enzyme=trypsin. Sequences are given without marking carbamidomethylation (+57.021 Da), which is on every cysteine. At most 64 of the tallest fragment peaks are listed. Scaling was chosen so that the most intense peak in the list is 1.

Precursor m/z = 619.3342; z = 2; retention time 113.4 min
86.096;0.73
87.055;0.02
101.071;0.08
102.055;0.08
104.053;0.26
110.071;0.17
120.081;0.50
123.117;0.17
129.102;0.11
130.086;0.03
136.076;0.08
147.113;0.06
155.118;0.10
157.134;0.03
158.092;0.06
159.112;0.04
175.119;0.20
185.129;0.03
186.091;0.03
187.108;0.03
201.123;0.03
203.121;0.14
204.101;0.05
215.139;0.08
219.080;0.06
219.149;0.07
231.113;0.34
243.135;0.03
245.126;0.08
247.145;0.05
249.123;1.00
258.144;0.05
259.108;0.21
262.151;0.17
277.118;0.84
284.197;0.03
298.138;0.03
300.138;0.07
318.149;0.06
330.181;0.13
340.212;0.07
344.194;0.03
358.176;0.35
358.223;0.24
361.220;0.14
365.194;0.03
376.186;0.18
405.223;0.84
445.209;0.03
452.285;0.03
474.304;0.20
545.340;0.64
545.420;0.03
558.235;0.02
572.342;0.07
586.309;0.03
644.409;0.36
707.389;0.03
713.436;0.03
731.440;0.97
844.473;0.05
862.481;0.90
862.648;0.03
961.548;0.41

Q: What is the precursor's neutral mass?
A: 1236.654 Da [(m/z − 1.00728) × 2].

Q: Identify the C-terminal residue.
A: R = arginine.

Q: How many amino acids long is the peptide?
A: Its length is 11 residues.

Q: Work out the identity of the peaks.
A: 175.12 is y1 +R | 262.15 is y2 +S | 361.22 is y3 +V | 474.30 is y4 +L | 545.34 is y5 +A | 644.41 is y6 +V | 731.44 is y7 +S | 862.48 is y8 +M | 961.55 is y9 +V | 277.12 is b2 +EF | 376.19 is b3 +V | 158.09 is y1-NH3 | 245.13 is y2-NH3 | 344.19 is y3-NH3 | 713.44 is y7-H2O | 844.47 is y8-H2O | 259.11 is b2-H2O | 358.18 is b3-H2O | 102.06 is a1 | 249.12 is a2 | 157.13 is int. AL-CO | 159.11 is int. SV-CO | 185.13 is int. AL | 187.11 is int. SV | 203.12 is int. VM-CO | 219.08 is int. MS | 219.15 is int. FV-CO | 231.11 is int. VM | 247.15 is int. FV | 258.14 is int. SVA | 284.20 is int. VAL | 300.14 is int. VMS-H2O | 318.15 is int. VMS | 86.10 is imm L/I | 104.05 is imm M | 120.08 is imm F

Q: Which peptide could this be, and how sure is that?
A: EFVMSVALVSR, 0.99